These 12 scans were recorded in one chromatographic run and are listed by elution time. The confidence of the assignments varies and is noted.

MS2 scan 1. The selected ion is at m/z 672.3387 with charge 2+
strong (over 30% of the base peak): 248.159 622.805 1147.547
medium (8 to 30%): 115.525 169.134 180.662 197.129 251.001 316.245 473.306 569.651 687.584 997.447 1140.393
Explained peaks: 169.13 = a2; 197.13 = b2; 248.16 = y2; 622.81 = y12++; 1147.55 = y11
Rank 1: VPPGTVVTDDDTK - good
PTMs: none
Precursor error: +0.9 ppm
Order not shown by the fragments: P3-D11, T12-K13

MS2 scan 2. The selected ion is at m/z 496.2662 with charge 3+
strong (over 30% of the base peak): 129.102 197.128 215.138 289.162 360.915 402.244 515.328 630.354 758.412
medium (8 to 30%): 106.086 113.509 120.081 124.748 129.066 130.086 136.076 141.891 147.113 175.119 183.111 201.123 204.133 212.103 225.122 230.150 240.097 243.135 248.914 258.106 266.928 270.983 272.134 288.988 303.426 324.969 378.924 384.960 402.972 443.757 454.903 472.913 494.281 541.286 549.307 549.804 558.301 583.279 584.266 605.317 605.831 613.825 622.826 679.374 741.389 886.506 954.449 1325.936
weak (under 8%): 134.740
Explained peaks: 175.12 = y1; 215.14 = a2; 225.12 = b2-H2O; 230.15 = internal TK; 240.10 = internal EQ-H2O; 243.14 = b2; 258.11 = internal EQ; 272.13 = y2-NH3; 289.16 = y2; 402.24 = y3; 443.76 = y7++; 494.28 = y8++; 515.33 = y4; 549.31 = y9-H2O++; 549.80 = y9-H2O++ M+1; 613.83 = y10-H2O++; 622.83 = y10++; 630.35 = y5; 679.37 = y11++; 741.39 = y6-NH3; 758.41 = y6; 886.51 = y7; 954.45 = b8-H2O
Rank 1: ELEQTKQDILNR - firm
PTMs: none
Precursor error: -1.3 ppm
Order not shown by the fragments: E3-Q4

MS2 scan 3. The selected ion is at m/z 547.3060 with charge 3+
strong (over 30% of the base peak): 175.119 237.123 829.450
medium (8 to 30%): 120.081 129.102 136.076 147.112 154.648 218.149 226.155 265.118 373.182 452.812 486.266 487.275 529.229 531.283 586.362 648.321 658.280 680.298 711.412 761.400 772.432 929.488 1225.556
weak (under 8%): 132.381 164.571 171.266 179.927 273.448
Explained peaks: 129.10 = y1-H2O; 147.11 = y1; 218.15 = y2; 373.18 = b3; 486.27 = b4; 648.32 = y6; 711.41 = b6; 761.40 = y7; 929.49 = y9
Rank 1: TRDIPKPALSVDEAK - firm
PTMs: none
Precursor error: +1.3 ppm
Order not shown by the fragments: T1-D3, P5-K6, P7-A8, S10-E13

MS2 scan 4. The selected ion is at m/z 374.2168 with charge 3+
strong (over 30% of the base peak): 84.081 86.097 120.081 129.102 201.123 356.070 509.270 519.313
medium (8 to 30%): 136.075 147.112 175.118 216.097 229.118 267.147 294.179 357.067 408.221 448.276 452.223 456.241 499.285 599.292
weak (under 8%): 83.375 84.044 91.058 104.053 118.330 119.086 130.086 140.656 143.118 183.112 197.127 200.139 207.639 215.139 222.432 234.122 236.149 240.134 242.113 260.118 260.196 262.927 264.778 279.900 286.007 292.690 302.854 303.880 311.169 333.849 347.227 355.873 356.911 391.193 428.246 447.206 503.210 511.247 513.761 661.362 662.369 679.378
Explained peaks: 84.04 = imm(E-H2O); 84.08 = imm(K-NH3); 86.10 = imm(L/I); 120.08 = imm(F); 129.10 = y1-H2O; 130.09 = y1-NH3; 147.11 = y1; 183.11 = b2-NH3; 200.14 = b2; 294.18 = y2; 311.17 = b3-H2O; 391.19 = y3-NH3; 408.22 = y3; 428.25 = internal KELG; 499.29 = b5; 509.27 = y4; 661.36 = y6-H2O; 679.38 = y6
Rank 1: AKELGLTNFK - firm
PTMs: none
Precursor error: -0.2 ppm
Order not shown by the fragments: A1-K2, E3-L4

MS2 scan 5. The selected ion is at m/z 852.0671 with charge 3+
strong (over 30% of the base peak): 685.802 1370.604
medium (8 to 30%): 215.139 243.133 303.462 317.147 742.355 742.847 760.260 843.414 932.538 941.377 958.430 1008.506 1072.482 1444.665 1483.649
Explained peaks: 215.14 = a2; 243.13 = b2; 685.80 = y12++; 742.36 = y13++; 958.43 = b9; 1370.60 = y12
Rank 1: IEQAGADC(+57.02)LLIPGDVGDEEHC(+57.02)KK - tentative

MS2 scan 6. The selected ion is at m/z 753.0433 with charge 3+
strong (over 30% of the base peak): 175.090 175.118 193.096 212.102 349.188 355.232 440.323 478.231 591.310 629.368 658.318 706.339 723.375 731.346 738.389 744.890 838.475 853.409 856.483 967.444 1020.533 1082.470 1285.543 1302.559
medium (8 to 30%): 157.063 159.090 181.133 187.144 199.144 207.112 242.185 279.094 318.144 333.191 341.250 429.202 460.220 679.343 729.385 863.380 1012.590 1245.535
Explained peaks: 199.14 = internal VV; 242.19 = b2; 279.09 = internal YD; 341.25 = b3; 349.19 = y3; 440.32 = b4; 460.22 = y4-H2O; 478.23 = y4; 591.31 = y5; 706.34 = y6; 838.48 = b8-H2O; 853.41 = y7; 856.48 = b8; 967.44 = y8; 1012.59 = b10; 1082.47 = y9; 1245.54 = y10; 1285.54 = y11-NH3; 1302.56 = y11
Rank 1: LKVVSNQSVGYDNFDIEAMK - firm
PTMs: none
Precursor error: -0.7 ppm
Order not shown by the fragments: L1-K2, S5-S8, A18-K20

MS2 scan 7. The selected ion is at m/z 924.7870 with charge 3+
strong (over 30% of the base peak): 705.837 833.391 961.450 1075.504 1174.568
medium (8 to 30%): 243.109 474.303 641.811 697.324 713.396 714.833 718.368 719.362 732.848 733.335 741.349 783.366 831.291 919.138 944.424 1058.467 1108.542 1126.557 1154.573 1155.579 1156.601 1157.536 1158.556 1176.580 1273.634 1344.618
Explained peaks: 243.11 = b2; 474.30 = y4; 705.84 = b12-H2O++; 714.83 = b12++; 718.37 = y6; 741.35 = b13-H2O++; 833.39 = y7; 944.42 = y8-NH3; 961.45 = y8; 1058.47 = y9-NH3; 1075.50 = y9; 1108.54 = b9-NH3; 1157.54 = y10-NH3; 1174.57 = y10; 1273.63 = y11
Rank 1: QNVYLHQLESDTAVVNQDDETVVR - good
PTMs: none
Precursor error: +1.1 ppm
Order not shown by the fragments: Q1-N2, V3-T12, D19-E20, T21-R24

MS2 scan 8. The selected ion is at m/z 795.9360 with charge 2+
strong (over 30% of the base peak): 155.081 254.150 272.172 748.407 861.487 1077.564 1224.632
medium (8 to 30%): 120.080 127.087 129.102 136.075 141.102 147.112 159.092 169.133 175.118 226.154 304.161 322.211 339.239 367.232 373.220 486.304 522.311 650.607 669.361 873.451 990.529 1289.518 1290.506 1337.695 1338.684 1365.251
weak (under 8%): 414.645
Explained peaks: 120.08 = imm(F); 127.09 = a2; 155.08 = b2; 175.12 = y1; 226.15 = a3; 254.15 = b3; 272.17 = y2; 339.24 = a4; 367.23 = b4; 522.31 = y4; 669.36 = y11++; 748.41 = y6; 861.49 = y7; 990.53 = y8; 1077.56 = y9; 1224.63 = y10
Rank 1: GPVLFSELPEHLPR - firm
PTMs: none
Precursor error: +0.5 ppm
Order not shown by the fragments: G1-P2, P9-E10, H11-L12

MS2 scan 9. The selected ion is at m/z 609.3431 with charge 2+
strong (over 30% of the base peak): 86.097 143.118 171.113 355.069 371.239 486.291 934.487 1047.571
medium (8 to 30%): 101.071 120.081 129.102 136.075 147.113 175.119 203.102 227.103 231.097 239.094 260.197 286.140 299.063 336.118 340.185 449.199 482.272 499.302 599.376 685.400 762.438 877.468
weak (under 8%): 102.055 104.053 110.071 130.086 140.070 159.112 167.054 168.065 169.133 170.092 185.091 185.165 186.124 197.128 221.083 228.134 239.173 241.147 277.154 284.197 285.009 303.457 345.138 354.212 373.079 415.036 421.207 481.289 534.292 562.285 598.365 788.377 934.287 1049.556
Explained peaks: 86.10 = imm(L/I); 102.06 = imm(E); 129.10 = y1-H2O; 130.09 = y1-NH3; 136.08 = imm(Y); 143.12 = a2; 147.11 = y1; 171.11 = b2; 227.10 = internal PE; 260.20 = y2; 277.15 = internal YL; 284.20 = b3; 286.14 = internal LGD; 336.12 = internal GDY; 340.19 = internal LPE; 449.20 = internal LGDY; 486.29 = y4; 599.38 = y5; 762.44 = y6; 877.47 = y7; 934.49 = y8; 1047.57 = y9
Rank 1: AVLGDYLPELK - firm
PTMs: none
Precursor error: +1.1 ppm
Order not shown by the fragments: A1-V2, P8-E9

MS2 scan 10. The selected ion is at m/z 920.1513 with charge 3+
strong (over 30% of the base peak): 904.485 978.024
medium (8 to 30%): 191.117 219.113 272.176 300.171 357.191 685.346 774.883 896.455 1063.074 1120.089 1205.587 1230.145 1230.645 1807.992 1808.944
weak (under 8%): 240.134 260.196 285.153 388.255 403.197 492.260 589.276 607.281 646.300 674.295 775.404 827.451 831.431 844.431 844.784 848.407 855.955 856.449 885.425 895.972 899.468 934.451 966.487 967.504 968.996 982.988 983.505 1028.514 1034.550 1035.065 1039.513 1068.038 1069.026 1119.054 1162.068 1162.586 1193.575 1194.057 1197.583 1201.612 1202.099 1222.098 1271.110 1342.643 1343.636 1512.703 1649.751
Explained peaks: 260.20 = y2; 272.18 = a2; 285.15 = internal NGL; 300.17 = b2; 357.19 = b3; 388.26 = y3; 492.26 = y8-NH3++; 674.30 = b6-NH3; 827.45 = y14++; 855.96 = y15++; 856.45 = y15++ M+1; 895.97 = y16-NH3++; 904.49 = y16++; 934.45 = b8-NH3; 978.02 = y17++; 1034.55 = y18++; 1063.07 = y19++; 1120.09 = y20++; 1201.61 = y21++; 1230.15 = y22++; 1230.65 = y22++ M+1; 1807.99 = y16
Rank 1: LWGYNGLFPGPTIEVNRNENVQIK - good
PTMs: none
Precursor error: +3.0 ppm
Order not shown by the fragments: L1-W2, P11-V21, I23-K24

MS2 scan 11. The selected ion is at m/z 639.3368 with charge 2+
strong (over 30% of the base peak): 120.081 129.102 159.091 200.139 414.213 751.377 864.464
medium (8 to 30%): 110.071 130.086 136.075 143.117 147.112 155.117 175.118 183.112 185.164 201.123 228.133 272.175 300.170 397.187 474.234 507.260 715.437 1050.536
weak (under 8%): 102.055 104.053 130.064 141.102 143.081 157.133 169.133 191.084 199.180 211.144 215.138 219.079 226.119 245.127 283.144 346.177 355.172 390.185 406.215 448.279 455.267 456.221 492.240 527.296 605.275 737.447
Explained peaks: 104.05 = imm(M); 120.08 = imm(F); 129.10 = y1-H2O; 130.09 = y1-NH3; 147.11 = y1; 159.09 = imm(W); 200.14 = a2; 211.14 = internal LP; 228.13 = b2; 245.13 = internal PF; 272.18 = internal LW-CO; 300.17 = internal LW; 346.18 = internal PFT; 397.19 = b3-NH3; 406.22 = y3; 414.21 = b3; 474.23 = internal PFTQ; 507.26 = y4; 527.30 = b4; 605.28 = internal PFTQM; 751.38 = y6; 864.46 = y7; 1050.54 = y8
Rank 1: NLWLPFTQMK - firm
PTMs: none
Precursor error: -3.7 ppm
Order not shown by the fragments: N1-L2, P5-F6, Q8-M9

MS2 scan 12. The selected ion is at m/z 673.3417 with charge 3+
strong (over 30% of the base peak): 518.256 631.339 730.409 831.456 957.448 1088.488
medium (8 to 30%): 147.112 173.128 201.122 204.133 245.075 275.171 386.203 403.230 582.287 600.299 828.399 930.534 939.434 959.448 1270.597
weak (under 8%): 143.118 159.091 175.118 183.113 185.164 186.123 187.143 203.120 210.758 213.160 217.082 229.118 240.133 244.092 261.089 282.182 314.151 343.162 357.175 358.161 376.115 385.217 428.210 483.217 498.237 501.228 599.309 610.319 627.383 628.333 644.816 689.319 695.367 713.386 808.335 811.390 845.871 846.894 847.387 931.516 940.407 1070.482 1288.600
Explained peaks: 147.11 = y1; 173.13 = internal VT-CO; 183.11 = internal VT-H2O; 185.16 = internal VI-CO; 186.12 = y2-H2O; 201.12 = internal VT; 204.13 = y2; 213.16 = internal VI; 217.08 = internal DE-CO; 229.12 = internal ID; 240.13 = b2-H2O; 244.09 = internal EN; 245.08 = internal DE; 261.09 = internal EM; 275.17 = y3; 343.16 = internal ENV; 357.18 = internal LDQ; 358.16 = internal IDE; 376.12 = internal DEM; 385.22 = y4-H2O; 386.20 = y4-NH3; 403.23 = y4; 428.21 = internal LDQA; 483.22 = b4-H2O; 501.23 = b4; 518.26 = y5; 582.29 = b5-H2O; 600.30 = b5; 631.34 = y6; 644.82 = b11++; 695.37 = b6-H2O; 713.39 = b6; 730.41 = y7; 811.39 = b7-NH3; 828.40 = b7; 831.46 = y8; 930.53 = y9; 939.43 = b8-H2O; 957.45 = b8; 1070.48 = b9-H2O; 1088.49 = b9; 1270.60 = b11-H2O; 1288.60 = b11
Rank 1: EKENVIDEMVTVLDQAGK - firm
PTMs: none
Precursor error: -0.2 ppm
Order not shown by the fragments: E1-N4

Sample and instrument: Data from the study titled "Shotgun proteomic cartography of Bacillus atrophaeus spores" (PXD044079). Source species: Bacillus atrophaeus ATCC 9372. Sample details: strain: ATCC 9372; material: spores; extract: SDS-PAGE single band, trypsin digest. Proteolysis: trypsin. Which instrument? Q Exactive HF.